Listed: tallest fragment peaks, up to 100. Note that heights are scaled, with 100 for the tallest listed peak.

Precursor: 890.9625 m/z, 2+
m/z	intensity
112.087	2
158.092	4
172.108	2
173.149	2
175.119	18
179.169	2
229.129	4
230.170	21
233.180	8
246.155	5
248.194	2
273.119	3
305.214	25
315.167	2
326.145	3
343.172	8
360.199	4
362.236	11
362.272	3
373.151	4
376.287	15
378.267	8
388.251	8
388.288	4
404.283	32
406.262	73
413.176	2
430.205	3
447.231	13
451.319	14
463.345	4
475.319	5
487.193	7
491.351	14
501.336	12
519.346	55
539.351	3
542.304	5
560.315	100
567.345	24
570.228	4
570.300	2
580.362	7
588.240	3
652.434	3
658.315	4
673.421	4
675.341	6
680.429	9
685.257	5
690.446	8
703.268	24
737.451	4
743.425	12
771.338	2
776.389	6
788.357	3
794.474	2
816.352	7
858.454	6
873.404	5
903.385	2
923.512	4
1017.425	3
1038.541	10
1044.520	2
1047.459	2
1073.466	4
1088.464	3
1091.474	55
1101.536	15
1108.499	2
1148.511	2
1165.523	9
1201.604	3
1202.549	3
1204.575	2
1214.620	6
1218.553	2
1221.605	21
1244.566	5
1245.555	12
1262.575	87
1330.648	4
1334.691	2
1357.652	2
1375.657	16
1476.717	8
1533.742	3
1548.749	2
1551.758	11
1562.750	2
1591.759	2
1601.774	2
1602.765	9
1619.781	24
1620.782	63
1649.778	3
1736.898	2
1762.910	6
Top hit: (tmtpro)-TLPGW(diox)NTDISNAR
Probability: 0.90
Not ruled out: none found
Modified residues: a TMTpro tag on the N-terminus and dioxidation on W5; Calculated monoisotopic mass: 1779.9076 Da; Matched intensity: 59%; Backbone bonds with an ion: 11 of 12; Order taken from the database: W5-N6
Peak labels: 175.12 is y1; 246.16 is y2; 360.20 is y3; 447.23 is y4; 560.32 is y5; 675.34 is y6; 776.39 is y7; 1108.50 is y9; 1165.52 is y10; 1262.58 is y11; 1375.66 is y12; 406.26 is b1; 519.35 is b2; 673.42 is b4; 1221.61 is b8; 1334.69 is b9; 158.09 is y1-NH3; 229.13 is y2-NH3; 343.17 is y3-NH3; 430.21 is y4-NH3; 542.30 is y5-H2O; 658.32 is y6-NH3; 873.40 is y8-NH3; 1091.47 is y9-NH3; 1244.57 is y11-H2O; 1245.56 is y11-NH3; 1357.65 is y12-H2O; 501.34 is b2-H2O; 1204.58 is b8-NH3; 378.27 is a1; 491.35 is a2; 273.12 is int. SNA; 315.17 is int. ISN; 373.15 is int. PGW(diox); 487.19 is int. PGW(diox)N; 588.24 is int. PGW(diox)NT; 703.27 is int. PGW(diox)NTD; 112.09 is Imm-R-NH3; 305.21 is tag ion

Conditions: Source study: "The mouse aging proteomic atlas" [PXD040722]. The biological source of the sample is Mus musculus. Sample details: strain: C57BL/6J; genotype: wild type; mixed in run: ages 6, 15, 24 and 30 months. Enzymatic digestion was performed using trypsin. Spectrometer: Orbitrap Fusion Lumos.